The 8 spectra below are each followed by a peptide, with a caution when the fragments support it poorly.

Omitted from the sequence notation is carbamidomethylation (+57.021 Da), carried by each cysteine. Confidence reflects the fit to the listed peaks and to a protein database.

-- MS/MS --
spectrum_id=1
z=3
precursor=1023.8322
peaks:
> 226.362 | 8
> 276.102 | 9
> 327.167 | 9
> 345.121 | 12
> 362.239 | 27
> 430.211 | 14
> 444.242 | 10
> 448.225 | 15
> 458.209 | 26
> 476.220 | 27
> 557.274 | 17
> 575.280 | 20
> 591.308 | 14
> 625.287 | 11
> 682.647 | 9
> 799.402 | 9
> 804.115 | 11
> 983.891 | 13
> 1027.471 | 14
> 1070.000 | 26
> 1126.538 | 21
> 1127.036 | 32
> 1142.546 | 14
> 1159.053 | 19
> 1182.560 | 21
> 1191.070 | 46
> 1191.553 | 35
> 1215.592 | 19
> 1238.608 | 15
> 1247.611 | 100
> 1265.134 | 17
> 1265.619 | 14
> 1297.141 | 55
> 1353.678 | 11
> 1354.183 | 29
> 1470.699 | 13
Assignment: unknown
Measured neutral mass: 3068.475 Da

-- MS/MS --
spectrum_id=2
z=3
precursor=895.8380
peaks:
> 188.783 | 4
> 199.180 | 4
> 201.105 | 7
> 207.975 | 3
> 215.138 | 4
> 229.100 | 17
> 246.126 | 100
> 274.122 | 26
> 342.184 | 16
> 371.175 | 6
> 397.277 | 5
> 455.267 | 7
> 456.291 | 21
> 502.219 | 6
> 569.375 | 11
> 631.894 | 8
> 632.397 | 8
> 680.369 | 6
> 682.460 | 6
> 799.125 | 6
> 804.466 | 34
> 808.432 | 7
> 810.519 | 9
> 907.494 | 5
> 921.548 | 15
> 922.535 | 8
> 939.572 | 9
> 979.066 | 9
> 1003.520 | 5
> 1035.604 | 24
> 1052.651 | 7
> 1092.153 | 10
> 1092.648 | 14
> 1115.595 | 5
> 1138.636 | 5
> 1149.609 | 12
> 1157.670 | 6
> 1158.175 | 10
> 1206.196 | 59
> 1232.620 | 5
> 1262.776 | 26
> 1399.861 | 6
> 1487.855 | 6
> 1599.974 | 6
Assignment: CLPMILDNKLSHPLLEQLLPALR as its M+1 isotope (secure)
Modified residues: only the fixed ones
From protein: Condensin-2 complex subunit G2 (NCAPG2, Q86XI2)
Location: 443-465
Measured neutral mass: 2684.492 Da (M+1 peak)
Fragment annotation:
246.126: a2
1206.196: y21^2
804.466: y21^3
274.122: b2
1262.776: y11
1035.604: y18^2
456.291: y4
229.100: int(PM)
342.184: int(LPM)
921.548: y16^2
1092.648: y19^2 isotope
569.375: y5
1158.175: y20^2 isotope
1092.153: y19^2
810.519: y7
979.066: y17^2
939.572: y8
632.397: y11^2 isotope
922.535: y8-NH3
631.894: y11^2
201.105: int(PM-CO)
808.432: b14-NH3^2
1052.651: y9
455.267: int(LPMI)
502.219: b4
1157.670: y20^2
1599.974: y14
682.460: y6
1399.861: y12
371.175: b3

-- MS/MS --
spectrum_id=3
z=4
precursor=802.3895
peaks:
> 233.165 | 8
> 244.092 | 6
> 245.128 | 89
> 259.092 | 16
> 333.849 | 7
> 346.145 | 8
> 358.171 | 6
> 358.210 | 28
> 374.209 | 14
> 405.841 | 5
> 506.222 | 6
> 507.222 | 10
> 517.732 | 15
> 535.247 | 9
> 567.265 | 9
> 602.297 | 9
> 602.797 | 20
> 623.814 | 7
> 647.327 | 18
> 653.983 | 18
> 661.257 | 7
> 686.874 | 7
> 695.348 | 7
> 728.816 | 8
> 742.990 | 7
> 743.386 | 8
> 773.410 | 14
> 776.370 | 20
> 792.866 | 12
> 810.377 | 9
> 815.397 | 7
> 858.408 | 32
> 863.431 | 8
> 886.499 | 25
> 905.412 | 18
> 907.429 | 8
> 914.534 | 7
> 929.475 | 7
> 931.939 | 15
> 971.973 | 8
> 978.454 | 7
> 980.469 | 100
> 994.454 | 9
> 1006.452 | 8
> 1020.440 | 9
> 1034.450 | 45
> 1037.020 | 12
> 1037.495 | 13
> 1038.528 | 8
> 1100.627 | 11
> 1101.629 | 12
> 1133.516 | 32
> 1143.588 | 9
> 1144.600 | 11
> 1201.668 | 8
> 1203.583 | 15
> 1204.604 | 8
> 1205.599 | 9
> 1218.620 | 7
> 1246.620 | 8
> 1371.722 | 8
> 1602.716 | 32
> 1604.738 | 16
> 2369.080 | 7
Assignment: M(+15.99)IICLEEEVLPFIPSASEHMLKDCEAK as its M+1 isotope (secure)
Modified residues: oxidation on M1
From protein: Exportin-T (XPOT, O43592)
Location: 711-737
Measured neutral mass: 3205.529 Da (M+1 peak)
Fragment annotation:
980.469: y17^2
245.128: int(PF)
1034.450: b8
858.408: y15^2
1602.716: y14
1133.516: b9
358.210: int(LPF)
776.370: b6
647.327: b5
653.983: y17^3
905.412: b7
259.092: int(EE)
931.939: y16^2
374.209: b3
792.866: y14-H2O^2
1037.020: y18^2
507.222: y4
994.454: y8
1246.620: b10
971.973: y17-NH3^2
1006.452: a8
863.431: y7
1218.620: a10

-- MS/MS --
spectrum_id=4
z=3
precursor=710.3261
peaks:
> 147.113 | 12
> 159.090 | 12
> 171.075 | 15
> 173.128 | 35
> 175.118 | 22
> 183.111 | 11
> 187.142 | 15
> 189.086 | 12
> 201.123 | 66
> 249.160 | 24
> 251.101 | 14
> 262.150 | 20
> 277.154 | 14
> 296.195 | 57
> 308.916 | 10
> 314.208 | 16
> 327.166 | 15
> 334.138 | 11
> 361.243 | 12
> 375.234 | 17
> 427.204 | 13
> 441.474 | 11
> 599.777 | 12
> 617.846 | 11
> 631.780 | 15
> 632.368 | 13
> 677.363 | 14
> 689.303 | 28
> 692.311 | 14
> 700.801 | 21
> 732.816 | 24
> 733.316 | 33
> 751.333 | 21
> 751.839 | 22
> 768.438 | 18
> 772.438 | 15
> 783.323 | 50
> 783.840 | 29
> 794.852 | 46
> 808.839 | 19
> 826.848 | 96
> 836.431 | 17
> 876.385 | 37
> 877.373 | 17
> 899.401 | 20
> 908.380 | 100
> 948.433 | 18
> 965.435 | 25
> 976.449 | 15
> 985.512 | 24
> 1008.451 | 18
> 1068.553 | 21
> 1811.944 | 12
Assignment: LSIYSTSDCEHGM(+15.99)ASVISR (secure)
Modified residues: oxidation on M13
From protein: Gamma-tubulin complex component 2 (TUBGCP2, Q9BSJ2)
Location: 840-858
Measured neutral mass: 2127.956 Da
Fragment annotation:
908.380: y16^2
826.848: y15^2
201.123: b2
296.195: b3-H2O
783.323: y14^2
794.852: y15-CH4SO^2
876.385: y16-CH4SO^2
173.128: a2
733.316: y13^2 isotope
689.303: y12^2
732.816: y13^2
249.160: int(IY-CO)
175.118: y1
751.839: y14-CH4SO^2 isotope
751.333: y14-CH4SO^2
262.150: y2
1008.451: y18^2
375.234: y3
836.431: y8
314.208: b3
976.449: y18-CH4SO^2
171.075: int(ST-H2O)
631.780: y11^2
772.438: y8-CH4SO
277.154: int(IY)
251.101: int(YS)
632.368: y6
189.086: int(ST)
599.777: y11-CH4SO^2
183.111: b2-H2O

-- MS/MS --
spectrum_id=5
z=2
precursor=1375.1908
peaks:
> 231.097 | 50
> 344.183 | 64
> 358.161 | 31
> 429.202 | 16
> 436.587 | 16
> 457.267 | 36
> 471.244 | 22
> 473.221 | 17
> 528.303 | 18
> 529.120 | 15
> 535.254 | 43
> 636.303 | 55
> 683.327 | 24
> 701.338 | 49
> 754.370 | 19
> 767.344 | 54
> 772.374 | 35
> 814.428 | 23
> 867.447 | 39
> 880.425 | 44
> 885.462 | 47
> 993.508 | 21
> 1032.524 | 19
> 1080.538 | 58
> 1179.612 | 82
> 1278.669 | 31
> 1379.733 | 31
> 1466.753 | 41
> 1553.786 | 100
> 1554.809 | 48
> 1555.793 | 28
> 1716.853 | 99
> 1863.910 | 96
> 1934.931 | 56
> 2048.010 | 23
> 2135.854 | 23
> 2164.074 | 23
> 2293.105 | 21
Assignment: TEIIEDLAFYSSTVVSLLMTCVEK as its M+1 isotope (secure)
Modified residues: only the fixed ones
From protein: Transportin-3 (TNPO3, Q9Y5L0)
Location: 167-190
Measured neutral mass: 2748.367 Da (M+1 peak)
Fragment annotation:
1553.786: y14
1716.853: y15
1863.910: y16
1179.612: y10
344.183: b3
1080.538: y9
1934.931: y17
636.303: y5
767.344: y6
231.097: b2
701.338: b6
1554.809: y14 isotope
885.462: b8
880.425: y7
535.254: y4
1466.753: y13
867.447: b8-H2O
457.267: b4
1278.669: y11
358.161: int(IED)
1379.733: y12
1555.793: y14 2nd isotope
683.327: b6-H2O
814.428: b7
2048.010: y18
471.244: int(IIED)
993.508: y8
1032.524: b9
429.202: int(EDLA)

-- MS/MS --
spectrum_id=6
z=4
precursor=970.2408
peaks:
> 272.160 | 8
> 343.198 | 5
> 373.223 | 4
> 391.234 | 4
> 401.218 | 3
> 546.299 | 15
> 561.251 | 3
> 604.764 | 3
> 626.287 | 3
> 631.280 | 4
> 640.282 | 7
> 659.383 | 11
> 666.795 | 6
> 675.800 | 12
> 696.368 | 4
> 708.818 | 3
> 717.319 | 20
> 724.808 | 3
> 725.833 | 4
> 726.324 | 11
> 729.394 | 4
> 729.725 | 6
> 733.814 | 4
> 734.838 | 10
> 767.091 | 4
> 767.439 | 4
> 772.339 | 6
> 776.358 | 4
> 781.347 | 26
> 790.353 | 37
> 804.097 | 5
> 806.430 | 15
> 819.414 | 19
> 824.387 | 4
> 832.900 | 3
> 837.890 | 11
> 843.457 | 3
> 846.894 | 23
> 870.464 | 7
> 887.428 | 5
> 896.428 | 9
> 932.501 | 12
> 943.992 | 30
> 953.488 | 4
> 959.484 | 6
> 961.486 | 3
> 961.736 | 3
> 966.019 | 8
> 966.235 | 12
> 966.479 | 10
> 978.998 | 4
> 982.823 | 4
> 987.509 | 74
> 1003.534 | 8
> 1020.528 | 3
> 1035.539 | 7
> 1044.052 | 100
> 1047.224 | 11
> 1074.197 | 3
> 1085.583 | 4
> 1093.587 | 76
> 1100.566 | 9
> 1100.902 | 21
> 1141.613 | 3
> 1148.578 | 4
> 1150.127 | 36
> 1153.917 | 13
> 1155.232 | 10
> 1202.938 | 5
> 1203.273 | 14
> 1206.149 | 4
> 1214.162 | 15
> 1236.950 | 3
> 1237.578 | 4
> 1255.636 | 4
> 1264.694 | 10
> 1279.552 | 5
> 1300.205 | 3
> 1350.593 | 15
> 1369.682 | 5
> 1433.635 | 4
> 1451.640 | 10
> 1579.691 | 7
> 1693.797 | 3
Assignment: LGTFCCPTRDAATQLVLSFQPRAFHALCLGSGGLR (secure)
Modified residues: only the fixed ones
From protein: G-protein coupled receptor 143 (GPR143, P51810)
Location: 6-40
Measured neutral mass: 3876.934 Da
Fragment annotation:
1044.052: y19^2
1093.587: y20^2
987.509: y18^2
790.353: b14^2
1150.127: y21^2
943.992: y17^2
781.347: b14-H2O^2
846.894: b15^2
1100.902: y30^3 isotope
717.319: b13-H2O^2
819.414: y8
806.430: y15^2
546.299: y6
1350.593: b12
1214.162: y22^2
1203.273: y32^3 isotope
1153.917: y31^3
932.501: y9
675.800: b12^2
837.890: b15-H2O^2
726.324: b13^2
1047.224: y29^3
659.383: y7
1451.640: b13
1100.566: y30^3
896.428: b16^2
1003.534: y10
272.160: b3
1579.691: b14
870.464: y16^2
640.282: b11^2
1035.539: y19-NH3^2
666.795: b12-H2O^2
729.725: y20^3 isotope
1202.938: y32^3
887.428: b16-H2O^2
1369.682: b24^2
343.198: int(TQL)
1279.552: b11
696.368: y19^3
982.823: b26^3
1433.635: b13-H2O
631.280: b11-H2O^2
767.091: y21^3
978.998: y18-NH3^2
729.394: y20^3
1300.205: y24^2
561.251: b5-H2O
401.218: b4-H2O
843.457: y23^3
604.764: b10^2
1141.613: y21-NH3^2

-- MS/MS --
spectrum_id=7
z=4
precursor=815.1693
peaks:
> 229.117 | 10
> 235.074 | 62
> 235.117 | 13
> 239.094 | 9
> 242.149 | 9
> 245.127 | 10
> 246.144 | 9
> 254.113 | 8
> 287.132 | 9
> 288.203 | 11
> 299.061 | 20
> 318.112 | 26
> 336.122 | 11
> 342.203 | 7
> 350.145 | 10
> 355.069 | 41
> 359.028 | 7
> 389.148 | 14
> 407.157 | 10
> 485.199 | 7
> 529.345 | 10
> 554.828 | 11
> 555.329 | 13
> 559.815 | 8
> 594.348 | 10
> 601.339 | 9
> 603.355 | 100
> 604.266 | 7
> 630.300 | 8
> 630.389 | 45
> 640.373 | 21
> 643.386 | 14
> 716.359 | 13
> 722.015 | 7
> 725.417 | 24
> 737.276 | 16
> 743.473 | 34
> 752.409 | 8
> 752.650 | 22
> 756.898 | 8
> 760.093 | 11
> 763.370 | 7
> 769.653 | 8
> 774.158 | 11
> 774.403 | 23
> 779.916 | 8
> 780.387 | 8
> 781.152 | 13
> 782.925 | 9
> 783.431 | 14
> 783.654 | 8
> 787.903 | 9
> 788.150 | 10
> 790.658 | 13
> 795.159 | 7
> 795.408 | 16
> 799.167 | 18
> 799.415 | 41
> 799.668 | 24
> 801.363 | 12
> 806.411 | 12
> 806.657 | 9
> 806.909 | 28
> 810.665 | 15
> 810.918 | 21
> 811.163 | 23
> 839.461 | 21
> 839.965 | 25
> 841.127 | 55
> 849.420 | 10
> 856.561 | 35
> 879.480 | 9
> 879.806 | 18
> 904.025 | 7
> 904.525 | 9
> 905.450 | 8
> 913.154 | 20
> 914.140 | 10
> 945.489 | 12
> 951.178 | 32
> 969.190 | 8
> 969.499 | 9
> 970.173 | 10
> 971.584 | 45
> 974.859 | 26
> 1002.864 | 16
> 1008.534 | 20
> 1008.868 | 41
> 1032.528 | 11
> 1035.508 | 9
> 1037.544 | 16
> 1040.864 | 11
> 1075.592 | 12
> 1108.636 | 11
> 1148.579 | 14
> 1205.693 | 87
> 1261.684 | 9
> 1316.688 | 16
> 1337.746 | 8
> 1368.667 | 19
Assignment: M(+15.99)STANTDPFKDDLKIDLMPHDLITQLLR (secure)
Modified residues: oxidation on M1
From protein: Gamma-tubulin complex component 2 (TUBGCP2, Q9BSJ2)
Location: 561-588
Measured neutral mass: 3256.648 Da
Fragment annotation:
603.355: y10^2
1205.693: y10
235.074: b2
841.127: y21^3
971.584: y8
630.389: y5
1008.868: y26^3 isotope
799.415: parent-CH4SO^4 isotope
856.561: y7
743.473: y6
951.178: y24^3
974.859: y25^3
318.112: b3-H2O
839.965: y14^2 isotope
725.417: y12^2
799.668: parent-CH4SO^4 2nd isotope
774.403: y13-NH3^2
811.163: parent-NH3^4 isotope
839.461: y14^2
640.373: y16^3
810.918: parent-NH3^4
1008.534: y26^3
913.154: y23^3
879.806: y22^3 isotope
799.167: parent-CH4SO^4
737.276: b7
1037.544: y27^3
810.665: parent-H2O^4
389.148: b4-H2O
783.431: y13^2 isotope
555.329: y9^2 isotope
235.117: int(PH)
716.359: int(PFKDDL)
801.363: b21^3
336.122: b3
1108.636: y9
288.203: y2
554.828: y9^2
245.127: int(PF)
229.117: int(DL)
350.145: int(PHD)
594.348: y10-H2O^2
407.157: b4
529.345: y4
242.149: int(QL)
879.480: y22^3
287.132: int(TAN)
782.925: y13^2
342.203: int(IDL)

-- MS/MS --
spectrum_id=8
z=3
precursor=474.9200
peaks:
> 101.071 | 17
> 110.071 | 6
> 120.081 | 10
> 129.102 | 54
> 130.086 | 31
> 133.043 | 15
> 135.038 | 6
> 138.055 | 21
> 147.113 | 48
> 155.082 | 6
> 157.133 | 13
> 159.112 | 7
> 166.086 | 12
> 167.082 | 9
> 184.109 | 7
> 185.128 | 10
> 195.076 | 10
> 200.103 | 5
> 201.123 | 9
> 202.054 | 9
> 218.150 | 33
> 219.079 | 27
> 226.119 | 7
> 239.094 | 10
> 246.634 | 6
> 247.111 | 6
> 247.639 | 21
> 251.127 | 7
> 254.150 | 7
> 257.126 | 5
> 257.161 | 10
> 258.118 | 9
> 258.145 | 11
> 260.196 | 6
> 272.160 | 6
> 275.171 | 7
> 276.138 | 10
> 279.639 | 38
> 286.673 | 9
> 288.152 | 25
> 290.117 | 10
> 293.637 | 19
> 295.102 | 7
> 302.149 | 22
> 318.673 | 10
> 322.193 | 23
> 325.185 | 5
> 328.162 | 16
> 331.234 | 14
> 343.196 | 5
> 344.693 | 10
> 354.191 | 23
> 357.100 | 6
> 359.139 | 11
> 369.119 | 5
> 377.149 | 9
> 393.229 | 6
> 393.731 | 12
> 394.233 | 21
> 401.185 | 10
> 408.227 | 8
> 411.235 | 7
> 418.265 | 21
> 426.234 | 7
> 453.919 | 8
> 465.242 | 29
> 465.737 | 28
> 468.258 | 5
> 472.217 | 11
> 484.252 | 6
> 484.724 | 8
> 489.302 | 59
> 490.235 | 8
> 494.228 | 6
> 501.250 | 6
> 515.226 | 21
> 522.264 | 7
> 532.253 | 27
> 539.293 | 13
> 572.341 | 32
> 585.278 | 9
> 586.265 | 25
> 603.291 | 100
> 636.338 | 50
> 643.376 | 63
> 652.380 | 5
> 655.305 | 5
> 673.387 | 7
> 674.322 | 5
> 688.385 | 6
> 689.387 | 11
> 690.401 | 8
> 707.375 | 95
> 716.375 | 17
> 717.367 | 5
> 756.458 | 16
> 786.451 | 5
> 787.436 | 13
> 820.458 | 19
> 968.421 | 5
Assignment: M(+15.99)KAQGAIAM(+15.99)ASIAK (secure)
Modified residues: oxidation on M1 and oxidation on M9
From protein: Proteasome adapter and scaffold protein ECM29 (ECPAS, Q5VYK3)
Location: 1543-1556
Measured neutral mass: 1421.738 Da
Fragment annotation:
603.291: b6
707.375: y7
643.376: y7-CH4SO
489.302: y5
129.102: y1-H2O
636.338: y6
147.113: y1
218.150: y2
572.341: y6-CH4SO
130.086: y1-NH3
532.253: b5
219.079: int(AM(+15.99))
586.265: b6-NH3
354.191: y7^2
322.193: y7-CH4SO^2
302.149: b6^2
515.226: b5-NH3
418.265: y4
820.458: y8
293.637: b6-NH3^2
716.375: b7
101.071: imm(Q)
328.162: int(AQGA)
756.458: y8-CH4SO
331.234: y3
157.133: int(AI-CO)
539.293: b6-CH4SO
318.673: y6^2
185.128: int(AI)
276.138: b2
290.117: int(AM(+15.99)A)
377.149: int(AM(+15.99)AS)
585.278: b6-H2O
201.123: y2-NH3
286.673: y6-CH4SO^2
411.235: b4-CH4SO
254.150: int(ASI-H2O)
272.160: int(ASI)
688.385: a7
257.126: int(AQG)
652.380: b7-CH4SO
468.258: b5-CH4SO
343.196: int(ASIA)
717.367: b7 isotope
200.103: int(AQ)

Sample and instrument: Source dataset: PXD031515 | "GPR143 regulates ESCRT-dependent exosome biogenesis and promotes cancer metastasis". The sample originates from Homo sapiens. The instrument was Q Exactive.